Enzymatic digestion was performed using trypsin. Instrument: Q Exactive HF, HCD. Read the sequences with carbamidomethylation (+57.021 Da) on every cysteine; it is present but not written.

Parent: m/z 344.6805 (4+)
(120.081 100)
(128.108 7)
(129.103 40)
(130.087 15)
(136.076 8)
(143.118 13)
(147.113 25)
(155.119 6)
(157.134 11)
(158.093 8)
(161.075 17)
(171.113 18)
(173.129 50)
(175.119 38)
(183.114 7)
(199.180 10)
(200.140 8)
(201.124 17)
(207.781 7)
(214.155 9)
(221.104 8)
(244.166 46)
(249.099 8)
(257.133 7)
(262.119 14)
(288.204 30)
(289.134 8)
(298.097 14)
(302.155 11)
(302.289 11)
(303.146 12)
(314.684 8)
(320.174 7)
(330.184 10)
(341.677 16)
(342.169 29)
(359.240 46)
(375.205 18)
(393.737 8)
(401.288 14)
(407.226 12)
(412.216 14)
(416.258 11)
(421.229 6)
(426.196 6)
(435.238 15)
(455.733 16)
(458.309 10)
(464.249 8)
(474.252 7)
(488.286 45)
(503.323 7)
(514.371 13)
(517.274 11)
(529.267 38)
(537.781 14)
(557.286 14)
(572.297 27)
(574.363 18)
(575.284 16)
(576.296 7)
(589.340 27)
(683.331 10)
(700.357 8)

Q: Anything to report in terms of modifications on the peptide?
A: No, there is none to report.

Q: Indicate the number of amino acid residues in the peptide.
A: It contains 11 residues.

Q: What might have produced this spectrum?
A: {"LGMFNIQHCKK": 0.99}

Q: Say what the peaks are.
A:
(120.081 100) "immonium F"
(128.108 7) "unassigned"
(129.103 40) "y1-18"
(130.087 15) "y1-17"
(136.076 8) "unassigned"
(143.118 13) "a2"
(147.113 25) "y1"
(155.119 6) "unassigned"
(157.134 11) "unassigned"
(158.093 8) "unassigned"
(161.075 17) "unassigned"
(171.113 18) "b2"
(173.129 50) "unassigned"
(175.119 38) "unassigned"
(183.114 7) "unassigned"
(199.180 10) "unassigned"
(200.140 8) "unassigned"
(201.124 17) "unassigned"
(207.781 7) "unassigned"
(214.155 9) "unassigned"
(221.104 8) "unassigned"
(244.166 46) "unassigned"
(249.099 8) "unassigned"
(257.133 7) "unassigned"
(262.119 14) "unassigned"
(288.204 30) "unassigned"
(289.134 8) "unassigned"
(298.097 14) "unassigned"
(302.155 11) "b3"
(302.289 11) "unassigned"
(303.146 12) "unassigned"
(314.684 8) "unassigned"
(320.174 7) "unassigned"
(330.184 10) "unassigned"
(341.677 16) "unassigned"
(342.169 29) "y5-17^2"
(359.240 46) "unassigned"
(375.205 18) "int. FNI"
(393.737 8) "unassigned"
(401.288 14) "unassigned"
(407.226 12) "y6^2"
(412.216 14) "unassigned"
(416.258 11) "unassigned"
(421.229 6) "unassigned"
(426.196 6) "int. HCK"
(435.238 15) "y3"
(455.733 16) "y7-17^2"
(458.309 10) "unassigned"
(464.249 8) "y7^2"
(474.252 7) "unassigned"
(488.286 45) "unassigned"
(503.323 7) "unassigned"
(514.371 13) "unassigned"
(517.274 11) "unassigned"
(529.267 38) "y8-17^2"
(537.781 14) "y8^2"
(557.286 14) "unassigned"
(572.297 27) "y4"
(574.363 18) "unassigned"
(575.284 16) "unassigned"
(576.296 7) "unassigned"
(589.340 27) "unassigned"
(683.331 10) "y5-17"
(700.357 8) "y5"

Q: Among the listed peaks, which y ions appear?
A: y1, y3, y4, y5, y6, y7 and y8.

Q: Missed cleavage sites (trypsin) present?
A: missed=1; after K10.